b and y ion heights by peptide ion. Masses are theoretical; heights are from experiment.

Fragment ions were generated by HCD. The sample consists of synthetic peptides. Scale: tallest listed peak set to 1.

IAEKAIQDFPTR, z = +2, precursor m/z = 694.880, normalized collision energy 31
175.12,0.095 y1
185.13,0.341 b2
276.17,0.018 y2
314.17,0.157 b3
373.22,0.249 y3
442.27,0.173 b4
513.30,0.347 b5
520.29,0.797 y4
538.30,0.473 y9(2+)
557.30,0.008 b10(2+)
602.82,0.339 y10(2+)
626.39,0.157 b6
635.31,0.215 y5
638.34,0.431 y11(2+)
754.45,0.038 b7
763.37,0.616 y6
869.47,0.177 b8
876.46,0.648 y7
947.49,1.000 y8
1016.54,0.028 b9
1075.59,0.203 y9
1204.63,0.144 y10
1214.64,0.011 b11
1275.67,0.038 y11

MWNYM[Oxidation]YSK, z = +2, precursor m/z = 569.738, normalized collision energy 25
147.11,0.030 y1
234.14,0.047 y2
318.13,0.378 b2
397.21,0.064 y3
432.17,0.067 b3
504.22,0.130 y7(2+)
544.24,0.075 y4
595.23,0.013 b4
707.31,0.212 y5
742.27,0.011 b5
821.35,1.000 y6
905.33,0.004 b6
992.36,0.018 b7
1007.43,0.411 y7

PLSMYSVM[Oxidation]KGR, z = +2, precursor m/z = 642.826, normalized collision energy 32
175.12,0.229 y1
211.14,0.658 b2
232.14,0.103 y2
298.18,0.613 b3
360.24,0.096 y3
428.72,0.097 y7(2+)
429.22,0.147 b4
494.24,0.079 y8(2+)
507.27,0.121 y4
537.76,0.604 y9(2+)
592.28,0.063 b5
594.30,0.295 y10(2+)
606.34,0.125 y5
693.37,0.418 y6
856.43,0.588 y7
987.48,0.333 y8
1074.51,1.000 y9
1187.59,0.203 y10

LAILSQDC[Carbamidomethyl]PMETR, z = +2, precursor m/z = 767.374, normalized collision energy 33
175.12,0.096 y1
185.13,0.521 b2
276.17,0.219 y2
298.21,0.521 b3
405.21,0.060 y3
411.30,0.041 b4
498.33,0.021 b5
518.71,0.029 y8(2+)
536.25,0.023 y4
562.23,0.032 y9(2+)
618.77,0.019 y10(2+)
633.30,0.347 y5
675.31,0.013 y11(2+)
793.33,0.515 y6
908.36,0.375 y7
1036.42,0.293 y8
1123.45,1.000 y9
1236.53,0.469 y10
1349.62,0.061 y11
1420.66,0.018 y12

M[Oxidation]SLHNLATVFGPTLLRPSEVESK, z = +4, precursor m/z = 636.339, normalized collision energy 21
147.11,0.011 y1
234.14,0.029 y2
356.68,0.065 b6(2+)
392.19,0.095 b7(2+)
442.72,0.154 b8(2+)
452.59,0.106 y12(3+)
466.25,0.008 y8(2+)
471.60,0.033 y13(3+)
492.25,0.095 b9(2+)
520.62,0.147 y14(3+)
522.79,0.025 y9(2+)
553.64,0.057 y15(3+)
565.79,0.043 b10(2+)
579.33,0.016 y10(2+)
587.32,0.036 y16(3+)
594.30,0.074 b11(2+)
629.85,0.008 y11(2+)
678.38,0.408 y12(2+)
706.89,0.676 y13(2+)
712.34,0.044 b6
770.40,0.009 b21(3+)
780.43,1.000 y14(2+)
783.38,0.097 b7
799.41,0.010 b22(3+)
829.96,0.141 y15(2+)
880.48,0.258 y16(2+)
884.43,0.129 b8
916.00,0.024 y17(2+)
983.50,0.096 b9
1130.57,0.010 b10
1187.59,0.012 b11